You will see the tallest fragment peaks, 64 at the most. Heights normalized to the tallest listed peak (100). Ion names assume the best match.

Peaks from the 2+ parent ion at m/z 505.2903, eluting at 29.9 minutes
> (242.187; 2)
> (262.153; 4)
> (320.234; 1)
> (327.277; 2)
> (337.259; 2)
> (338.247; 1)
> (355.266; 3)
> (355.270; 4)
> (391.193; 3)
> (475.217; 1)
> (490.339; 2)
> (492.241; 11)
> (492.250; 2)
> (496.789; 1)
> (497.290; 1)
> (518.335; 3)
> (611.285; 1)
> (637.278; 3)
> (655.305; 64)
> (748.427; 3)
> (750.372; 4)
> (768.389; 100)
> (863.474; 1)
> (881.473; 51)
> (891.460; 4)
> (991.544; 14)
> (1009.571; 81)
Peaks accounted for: 262.153 = y2; 391.193 = y3; 492.241 = y4; 655.305 = y5; 768.389 = y6; 881.473 = y7; 242.187 = b2; 355.270 = b3; 518.335 = b4; 748.427 = b6; 475.217 = y4-NH3; 750.372 = y6-H2O; 863.474 = y7-H2O; 337.259 = b3-H2O; 338.247 = b3-NH3; 327.277 = a3; 490.339 = a4; 1009.571 = parent
Likeliest peptide: KLIYTESR
P(correct): 0.99
Could also be: none
Mods: none
Elemental formula: C45H76N12O14
Error: +5.6 ppm
Share of listed intensity explained: 92%
Bonds covered: 6 of 7
From protein: Internal (Core) protein (A0A6M4B765)
Residues: 507-514
Residues the ladder does not order: S7-R8

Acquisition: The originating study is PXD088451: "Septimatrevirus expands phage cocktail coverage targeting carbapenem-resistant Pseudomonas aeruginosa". Protein cleavage by trypsin. Source instrument: timsTOF HT.